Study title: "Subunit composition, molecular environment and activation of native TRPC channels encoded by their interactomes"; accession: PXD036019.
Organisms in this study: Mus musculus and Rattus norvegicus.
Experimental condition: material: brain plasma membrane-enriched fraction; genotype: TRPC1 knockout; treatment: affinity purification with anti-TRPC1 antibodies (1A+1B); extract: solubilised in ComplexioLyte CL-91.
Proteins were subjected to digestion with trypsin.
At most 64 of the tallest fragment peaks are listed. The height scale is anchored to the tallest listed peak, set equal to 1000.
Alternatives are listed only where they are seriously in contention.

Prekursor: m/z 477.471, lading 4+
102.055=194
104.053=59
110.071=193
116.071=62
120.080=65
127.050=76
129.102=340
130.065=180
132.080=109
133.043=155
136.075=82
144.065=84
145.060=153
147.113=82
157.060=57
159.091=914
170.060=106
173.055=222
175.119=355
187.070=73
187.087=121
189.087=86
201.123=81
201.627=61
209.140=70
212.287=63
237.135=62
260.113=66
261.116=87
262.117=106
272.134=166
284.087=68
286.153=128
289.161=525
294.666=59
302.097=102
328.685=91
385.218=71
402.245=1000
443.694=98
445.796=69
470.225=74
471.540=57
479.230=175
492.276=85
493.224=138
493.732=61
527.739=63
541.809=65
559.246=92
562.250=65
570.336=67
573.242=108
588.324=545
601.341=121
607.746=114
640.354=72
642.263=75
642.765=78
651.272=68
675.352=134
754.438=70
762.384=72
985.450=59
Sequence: DGEGPVHHGVC(+57.02)SSWLNR, probability 0.99
PTMs: carbamidomethylation on C11 | Monoisotopic mass: 1905.8540 Da | Share of listed intensity explained: 64% | Bonds covered: 10 of 16 | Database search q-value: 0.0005 | Precursor neutral mass: 1905.855 Da | Order not fixed by the main ion series: D1-G2, G4-G9
Peak assignments:
102.055=194 immonium E
104.053=59 ?
110.071=193 immonium H
116.071=62 ?
120.080=65 ?
127.050=76 ?
129.102=340 ?
130.065=180 ?
132.080=109 ?
133.043=155 immonium C(cam)
136.075=82 ?
144.065=84 ?
145.060=153 a2
147.113=82 ?
157.060=57 ?
159.091=914 immonium W
170.060=106 ?
173.055=222 b2
175.119=355 y1
187.070=73 internal GE
187.087=121 ?
189.087=86 ?
201.123=81 ?
201.627=61 y3^2+
209.140=70 internal VH-CO
212.287=63 ?
237.135=62 internal VH
260.113=66 ?
261.116=87 ?
262.117=106 ?
272.134=166 y2-NH3
284.087=68 b3-H2O
286.153=128 y4-NH3^2+
289.161=525 y2
294.666=59 y4^2+
302.097=102 b3
328.685=91 ?
385.218=71 y3-NH3
402.245=1000 y3
443.694=98 b9^2+
445.796=69 ?
470.225=74 ?
471.540=57 ?
479.230=175 ?
492.276=85 ?
493.224=138 b10^2+
493.732=61 b10^2+ 13C
527.739=63 ?
541.809=65 ?
559.246=92 ?
562.250=65 ?
570.336=67 ?
573.242=108 b11^2+
588.324=545 y4
601.341=121 ?
607.746=114 ?
640.354=72 ?
642.263=75 ?
642.765=78 ?
651.272=68 b13-H2O^2+
675.352=134 y5
754.438=70 ?
762.384=72 y6
985.450=59 b10